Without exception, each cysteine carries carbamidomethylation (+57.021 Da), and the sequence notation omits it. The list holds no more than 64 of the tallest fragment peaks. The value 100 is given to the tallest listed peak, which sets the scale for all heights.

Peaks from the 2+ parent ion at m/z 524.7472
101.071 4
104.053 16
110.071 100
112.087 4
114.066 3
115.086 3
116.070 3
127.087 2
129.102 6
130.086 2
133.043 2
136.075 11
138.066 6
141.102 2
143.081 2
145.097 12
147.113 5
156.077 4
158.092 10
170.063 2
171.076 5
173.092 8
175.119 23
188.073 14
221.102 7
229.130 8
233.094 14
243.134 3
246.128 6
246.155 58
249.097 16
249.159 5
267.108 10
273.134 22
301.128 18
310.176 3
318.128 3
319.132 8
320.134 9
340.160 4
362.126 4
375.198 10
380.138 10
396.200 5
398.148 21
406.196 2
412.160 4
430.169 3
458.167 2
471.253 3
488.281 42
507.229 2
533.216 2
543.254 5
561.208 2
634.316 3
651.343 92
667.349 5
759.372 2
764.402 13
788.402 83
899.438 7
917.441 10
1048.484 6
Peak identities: 175.119: y1+, 246.155: y2+, 375.198: y3+, 488.281: y4+, 651.343: y5+, 788.402: y6+, 917.441: y7+, 398.148: b3+, 561.208: b4+, 158.092: y1-NH3+, 229.130: y2-NH3+, 471.253: y4-NH3+, 634.316: y5-NH3+, 899.438: y7-H2O+, 380.138: b3-H2O+, 233.094: a2+, 533.216: a4+, 1048.484: precursor+, 243.134: internal LE, 249.097: internal EH-H2O, 267.108: internal EH, 273.134: internal HY-CO, 301.128: internal HY, 406.196: internal YLE, 412.160: internal EHY-H2O, 430.169: internal EHY, 543.254: internal EHYL, 104.053: immonium M, 110.071: immonium H, 112.087: immonium R-NH3, 136.075: immonium Y
Candidate: MEHYLEAR 99%
Calculated mass: 1047.4808 Da
Intensity explained: 79%
Cleavages seen: 7 of 7
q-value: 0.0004
Protein match: malate synthase (DASC09_059670, A0AAV5QUM3)
Residues: 230-237

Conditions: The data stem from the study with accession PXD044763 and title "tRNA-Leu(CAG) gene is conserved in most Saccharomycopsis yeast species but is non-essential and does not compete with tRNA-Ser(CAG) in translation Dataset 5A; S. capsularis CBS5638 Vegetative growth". Sampled organism(s): Saccharomycopsis capsularis. Sample details: strain: CBS5638; material: cells; time: 3 days (vegetative growth); medium: YPD agar. The proteins were cleaved with trypsin. Instrument | Q Exactive. These are deconvoluted peaks, so an ion of higher charge, the precursor included, can appear at its 1+ m/z.